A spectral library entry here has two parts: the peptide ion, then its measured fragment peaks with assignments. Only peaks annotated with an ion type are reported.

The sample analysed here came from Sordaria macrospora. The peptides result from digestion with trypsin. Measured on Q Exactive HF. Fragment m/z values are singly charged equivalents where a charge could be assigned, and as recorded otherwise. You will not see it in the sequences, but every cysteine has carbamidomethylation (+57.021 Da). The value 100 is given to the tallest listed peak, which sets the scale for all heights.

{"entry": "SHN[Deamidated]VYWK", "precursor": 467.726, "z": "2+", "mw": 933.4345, "mz": [72.082, 84.082, 110.072, 129.103, 130.087, 136.076, 147.113, 159.092, 197.104, 207.088, 225.099, 316.166, 333.193, 340.126, 378.170, 496.257, 595.325, 602.259, 710.354, 847.409], "intensity": [31, 45, 69, 56, 37, 38, 58, 53, 24, 11, 100, 6, 39, 8, 12, 14, 10, 12, 25, 21], "label": ["V immonium", "K-NH3 immonium", "H immonium", "y1-H2O", "y1-NH3", "Y immonium", "y1", "W immonium", "a2", "b2-H2O", "b2", "y2-NH3", "y2", "b3", "internal-N[Deamidated]VY", "y3", "y4", "b5", "y5", "y6"]}
Estimated confidence: 0.99